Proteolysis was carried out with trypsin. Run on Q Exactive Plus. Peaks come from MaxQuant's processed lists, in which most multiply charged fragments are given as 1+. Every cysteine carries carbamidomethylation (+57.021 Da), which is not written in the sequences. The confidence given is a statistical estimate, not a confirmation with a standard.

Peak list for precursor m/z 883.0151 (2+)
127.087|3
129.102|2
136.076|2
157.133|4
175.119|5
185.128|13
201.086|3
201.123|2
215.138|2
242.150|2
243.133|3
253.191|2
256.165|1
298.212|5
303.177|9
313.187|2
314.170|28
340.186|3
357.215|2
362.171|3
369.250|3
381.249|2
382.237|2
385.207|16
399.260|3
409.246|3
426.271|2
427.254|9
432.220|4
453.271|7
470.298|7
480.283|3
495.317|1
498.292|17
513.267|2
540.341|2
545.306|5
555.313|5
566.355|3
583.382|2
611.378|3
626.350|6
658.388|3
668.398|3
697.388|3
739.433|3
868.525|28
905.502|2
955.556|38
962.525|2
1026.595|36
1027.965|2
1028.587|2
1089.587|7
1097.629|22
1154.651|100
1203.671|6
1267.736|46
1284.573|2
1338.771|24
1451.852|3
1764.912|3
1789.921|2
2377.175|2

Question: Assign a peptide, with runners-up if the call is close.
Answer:
1) LAELALGAASPLLLEQR | very high

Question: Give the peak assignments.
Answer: 157.133 is a2; 175.119 is y1; 185.128 is b2; 201.086 is int(AE); 215.138 is int(EL-28); 242.150 is int(ALG); 243.133 is int(EL); 298.212 is int(LAL); 303.177 is y2; 313.187 is int(ALGA); 314.170 is b3; 385.207 is int(AELA); 399.260 is a4; 409.246 is b4-18; 427.254 is b4; 432.220 is y3; 470.298 is a5; 480.283 is b5-18; 498.292 is b5; 545.306 is y4; 566.355 is int(PLLLE); 583.382 is a6; 611.378 is b6; 658.388 is y5; 668.398 is b7; 739.433 is b8; 868.525 is y7; 955.556 is y8; 1026.595 is y9; 1097.629 is y10; 1154.651 is y11; 1267.736 is y12; 1338.771 is y13; 1451.852 is y14

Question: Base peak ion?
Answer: At m/z 1154.651: y11, corresponding to the last 11 residues (GAASPLLLEQR), charge 1+.